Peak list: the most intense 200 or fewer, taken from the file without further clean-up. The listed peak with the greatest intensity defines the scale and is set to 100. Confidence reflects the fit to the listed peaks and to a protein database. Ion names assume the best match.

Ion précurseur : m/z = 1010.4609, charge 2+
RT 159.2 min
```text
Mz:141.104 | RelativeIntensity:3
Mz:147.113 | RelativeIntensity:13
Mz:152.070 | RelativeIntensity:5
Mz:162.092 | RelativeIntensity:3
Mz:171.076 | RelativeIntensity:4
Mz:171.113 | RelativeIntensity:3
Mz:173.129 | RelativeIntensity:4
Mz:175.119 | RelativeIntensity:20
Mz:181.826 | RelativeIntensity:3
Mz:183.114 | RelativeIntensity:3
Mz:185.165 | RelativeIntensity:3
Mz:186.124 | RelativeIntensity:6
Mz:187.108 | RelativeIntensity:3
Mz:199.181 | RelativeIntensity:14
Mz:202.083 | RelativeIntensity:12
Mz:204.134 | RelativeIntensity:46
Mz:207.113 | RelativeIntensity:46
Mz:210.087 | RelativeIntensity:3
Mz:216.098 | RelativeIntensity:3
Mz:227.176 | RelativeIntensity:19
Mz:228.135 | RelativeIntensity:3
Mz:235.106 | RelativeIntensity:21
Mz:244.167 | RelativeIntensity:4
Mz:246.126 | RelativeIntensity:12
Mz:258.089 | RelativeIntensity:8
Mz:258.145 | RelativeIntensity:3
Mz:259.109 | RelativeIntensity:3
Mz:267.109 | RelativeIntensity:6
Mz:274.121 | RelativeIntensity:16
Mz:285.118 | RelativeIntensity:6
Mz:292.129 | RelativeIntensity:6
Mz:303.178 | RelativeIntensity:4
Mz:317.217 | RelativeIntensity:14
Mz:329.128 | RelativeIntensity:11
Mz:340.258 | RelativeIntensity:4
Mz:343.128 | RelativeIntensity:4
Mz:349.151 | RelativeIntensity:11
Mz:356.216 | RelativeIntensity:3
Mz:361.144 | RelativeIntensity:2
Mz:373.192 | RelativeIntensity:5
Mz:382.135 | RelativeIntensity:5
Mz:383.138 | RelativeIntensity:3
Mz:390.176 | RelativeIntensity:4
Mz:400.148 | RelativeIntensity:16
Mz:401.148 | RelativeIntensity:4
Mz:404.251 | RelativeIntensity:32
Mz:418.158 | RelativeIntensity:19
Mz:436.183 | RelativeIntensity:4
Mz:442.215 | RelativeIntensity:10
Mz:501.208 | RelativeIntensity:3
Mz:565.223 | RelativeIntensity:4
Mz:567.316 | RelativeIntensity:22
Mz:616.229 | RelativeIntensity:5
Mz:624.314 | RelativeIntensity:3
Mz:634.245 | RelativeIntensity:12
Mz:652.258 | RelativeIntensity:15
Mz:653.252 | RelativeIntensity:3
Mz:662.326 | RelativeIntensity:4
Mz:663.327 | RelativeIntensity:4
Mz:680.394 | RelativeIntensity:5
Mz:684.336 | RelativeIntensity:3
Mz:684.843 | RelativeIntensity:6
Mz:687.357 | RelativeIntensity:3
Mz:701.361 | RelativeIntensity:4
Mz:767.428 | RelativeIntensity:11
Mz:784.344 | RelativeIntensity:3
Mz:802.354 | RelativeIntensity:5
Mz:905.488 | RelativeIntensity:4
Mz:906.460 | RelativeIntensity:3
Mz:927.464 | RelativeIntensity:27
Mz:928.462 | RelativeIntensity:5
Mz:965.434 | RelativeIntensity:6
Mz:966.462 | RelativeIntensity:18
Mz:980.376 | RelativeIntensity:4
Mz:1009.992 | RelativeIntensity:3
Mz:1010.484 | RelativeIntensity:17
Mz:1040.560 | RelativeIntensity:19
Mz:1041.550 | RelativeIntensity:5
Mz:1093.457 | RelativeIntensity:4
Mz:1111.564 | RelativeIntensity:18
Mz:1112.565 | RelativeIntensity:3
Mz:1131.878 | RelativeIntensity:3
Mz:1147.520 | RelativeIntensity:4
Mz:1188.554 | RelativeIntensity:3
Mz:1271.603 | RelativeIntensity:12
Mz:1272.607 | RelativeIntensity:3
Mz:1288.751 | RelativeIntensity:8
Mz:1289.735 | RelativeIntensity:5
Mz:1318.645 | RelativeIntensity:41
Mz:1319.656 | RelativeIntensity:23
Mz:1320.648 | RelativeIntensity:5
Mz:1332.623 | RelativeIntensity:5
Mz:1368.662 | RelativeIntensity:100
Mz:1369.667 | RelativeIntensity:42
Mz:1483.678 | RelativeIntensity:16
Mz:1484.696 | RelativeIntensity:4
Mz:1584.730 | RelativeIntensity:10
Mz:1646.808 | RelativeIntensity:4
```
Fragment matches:
y1: 147.11
int(IG): 171.11
y2-H2O: 186.12
y2-NH3: 187.11
int(GGS): 202.08
y2: 204.13
a2: 207.11
b2: 235.11
int(PC[+57.0215]): 258.09
int(SIG): 258.15
b3-H2O: 274.12
b3: 292.13
y3: 317.22
int(PC[+57.0215]A): 329.13
b4: 349.15
y4: 404.25
b5: 436.18
y5: 567.32
b7-H2O: 634.25
b7: 652.26
y6: 680.39
y12^2+: 684.84
y7: 767.43
y14-NH3^2+: 784.34
y8: 927.46
y8 iso1: 928.46
b10: 980.38
y9: 1040.56
b11: 1093.46
y10: 1111.56
y10 iso1: 1112.57
y11: 1271.60
y11 iso1: 1272.61
y12: 1368.66
y12 iso1: 1369.67
y13: 1483.68
y14: 1584.73
Peptide candidates:
1) SFGGSTDPC[+57.0215]ALC[+57.0215]SLYSIGK (secure, 99%)
Mods: carbamidomethylation on C9 and carbamidomethylation on C12
Calculated mass: 2018.9078 Da
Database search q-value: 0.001
Precursor neutral mass: 2018.907 Da
Residues the ladder does not order: S1-F2

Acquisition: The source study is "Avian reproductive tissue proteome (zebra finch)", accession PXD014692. The specimen is from Taeniopygia guttata. The sample: run type: fraction series; extract: RIPA buffer protein extract, SDS-PAGE in-gel tryptic digest. Cleaved with trypsin. Instrument: Q Exactive (fragmentation by HCD).